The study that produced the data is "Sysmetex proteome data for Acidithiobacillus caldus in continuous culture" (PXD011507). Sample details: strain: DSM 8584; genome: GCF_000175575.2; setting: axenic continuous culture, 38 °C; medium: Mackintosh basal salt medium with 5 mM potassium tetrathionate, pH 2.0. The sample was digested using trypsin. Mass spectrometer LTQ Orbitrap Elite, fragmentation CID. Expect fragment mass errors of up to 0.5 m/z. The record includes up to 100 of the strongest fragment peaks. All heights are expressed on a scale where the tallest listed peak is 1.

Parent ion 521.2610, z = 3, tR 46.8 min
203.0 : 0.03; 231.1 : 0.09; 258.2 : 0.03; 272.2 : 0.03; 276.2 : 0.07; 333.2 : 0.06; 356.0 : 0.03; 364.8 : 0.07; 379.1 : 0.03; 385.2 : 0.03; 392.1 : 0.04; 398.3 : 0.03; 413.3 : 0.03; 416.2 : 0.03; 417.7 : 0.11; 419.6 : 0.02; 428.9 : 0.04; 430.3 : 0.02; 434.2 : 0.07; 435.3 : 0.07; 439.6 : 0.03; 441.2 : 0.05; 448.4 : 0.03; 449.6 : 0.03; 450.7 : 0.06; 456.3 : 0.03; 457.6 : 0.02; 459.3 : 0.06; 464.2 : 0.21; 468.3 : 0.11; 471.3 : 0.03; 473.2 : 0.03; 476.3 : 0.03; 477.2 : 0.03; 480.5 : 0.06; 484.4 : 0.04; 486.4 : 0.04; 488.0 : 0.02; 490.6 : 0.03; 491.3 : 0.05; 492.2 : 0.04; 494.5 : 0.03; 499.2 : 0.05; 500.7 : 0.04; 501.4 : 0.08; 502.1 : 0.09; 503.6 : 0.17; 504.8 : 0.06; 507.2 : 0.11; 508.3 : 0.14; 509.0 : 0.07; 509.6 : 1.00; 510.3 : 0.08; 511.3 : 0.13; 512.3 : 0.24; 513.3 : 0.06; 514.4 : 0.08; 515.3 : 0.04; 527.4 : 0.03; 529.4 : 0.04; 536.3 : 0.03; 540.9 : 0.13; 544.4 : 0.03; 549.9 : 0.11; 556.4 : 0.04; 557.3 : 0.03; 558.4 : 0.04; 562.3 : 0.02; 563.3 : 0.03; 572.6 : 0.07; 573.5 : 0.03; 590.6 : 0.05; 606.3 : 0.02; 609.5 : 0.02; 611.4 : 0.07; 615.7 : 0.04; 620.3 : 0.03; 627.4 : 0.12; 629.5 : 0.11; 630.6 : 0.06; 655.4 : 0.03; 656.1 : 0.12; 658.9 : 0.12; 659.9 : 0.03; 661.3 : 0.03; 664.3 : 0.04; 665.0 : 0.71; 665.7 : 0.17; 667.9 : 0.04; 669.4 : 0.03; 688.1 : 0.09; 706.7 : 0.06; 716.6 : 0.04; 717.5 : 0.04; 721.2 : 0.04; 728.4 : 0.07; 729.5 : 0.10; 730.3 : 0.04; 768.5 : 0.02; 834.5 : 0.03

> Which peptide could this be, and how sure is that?
* NIHPMLQTYMSAR (prob. 99%)

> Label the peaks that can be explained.
333.2 y3, 417.7 b7^2, 464.2 y4, 468.3 b8^2, 540.9 b9-H2O^2, 549.9 b9^2, 627.4 y5, 658.9 b11^2 or y11-H2O^2, 728.4 y6, 834.5 b7

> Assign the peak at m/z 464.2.
The peak at m/z 464.2 comes from y4, that is, the last 4 residues (MSAR), charge 1+.

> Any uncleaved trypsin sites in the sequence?
Zero missed sites.